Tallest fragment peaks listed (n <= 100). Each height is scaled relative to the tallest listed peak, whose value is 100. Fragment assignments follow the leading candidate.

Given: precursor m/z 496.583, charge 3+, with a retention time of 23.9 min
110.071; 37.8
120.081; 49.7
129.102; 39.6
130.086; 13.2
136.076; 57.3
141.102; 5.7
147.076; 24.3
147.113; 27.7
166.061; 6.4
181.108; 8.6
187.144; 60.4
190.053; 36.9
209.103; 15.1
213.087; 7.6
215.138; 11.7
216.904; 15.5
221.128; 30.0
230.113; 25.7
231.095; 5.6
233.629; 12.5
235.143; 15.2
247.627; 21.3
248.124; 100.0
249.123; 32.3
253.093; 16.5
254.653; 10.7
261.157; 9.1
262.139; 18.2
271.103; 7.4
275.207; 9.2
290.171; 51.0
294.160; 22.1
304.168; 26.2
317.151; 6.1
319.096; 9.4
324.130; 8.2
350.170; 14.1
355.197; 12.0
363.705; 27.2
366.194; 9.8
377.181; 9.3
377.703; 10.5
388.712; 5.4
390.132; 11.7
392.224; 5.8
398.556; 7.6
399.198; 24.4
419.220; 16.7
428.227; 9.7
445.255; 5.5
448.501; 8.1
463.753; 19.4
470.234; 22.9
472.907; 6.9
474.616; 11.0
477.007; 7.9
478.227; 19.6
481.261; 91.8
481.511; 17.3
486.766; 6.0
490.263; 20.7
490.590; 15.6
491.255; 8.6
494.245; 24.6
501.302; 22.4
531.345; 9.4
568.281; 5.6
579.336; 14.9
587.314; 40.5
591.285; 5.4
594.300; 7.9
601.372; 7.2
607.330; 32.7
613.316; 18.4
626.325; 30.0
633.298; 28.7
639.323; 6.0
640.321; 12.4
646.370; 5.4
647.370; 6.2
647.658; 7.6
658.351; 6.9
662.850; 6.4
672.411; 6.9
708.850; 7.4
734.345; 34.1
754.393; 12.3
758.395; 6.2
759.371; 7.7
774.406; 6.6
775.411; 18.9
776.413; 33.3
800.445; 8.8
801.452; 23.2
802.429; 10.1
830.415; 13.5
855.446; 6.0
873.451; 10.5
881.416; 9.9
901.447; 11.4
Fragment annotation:
mz,ion
147.11,y1
262.14,y2
399.20,y3
470.23,y4
633.30,y5
317.15,y5++
734.35,y6
881.42,y7
640.32,y10++
708.85,y11++
472.91,y11+++
209.10,b2
494.25,b4
247.63,b4++
607.33,b5
304.17,b5++
754.39,b6
377.70,b6++
855.45,b7
428.23,b7++
129.10,y1-H2O
130.09,y1-NH3
419.22,b7-H2O++
181.11,a2
579.34,a5
324.13,internal-AHD
110.07,Imm-H
120.08,Imm-F
136.08,Imm-Y
Proposed peptide: AHREIFTYAHDK (secure)
PTMs: none
Formula: C67H98N20O19
Intensity explained: 33%
Backbone bonds with an ion: 10 of 11
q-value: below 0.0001
From protein: Nuclear receptor subfamily 1 group D member 1 (Nr1d1, Q3UV55)
Protein positions: 296-307
Stretches of unproven order: R3-E4

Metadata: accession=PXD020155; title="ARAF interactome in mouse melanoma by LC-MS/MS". The sample was obtained from Mus musculus. Recorded for this sample: strain: NRAS-mutated mouse melanoma cells; material: cultured melanoma cells; medium: HAM F-12 with 10% fetal bovine serum; extract: anti-ARAF immunoprecipitation, on-bead tryptic digest. Peptides were generated by digestion with trypsin. Spectra were recorded on Q Exactive HF-X using HCD fragmentation.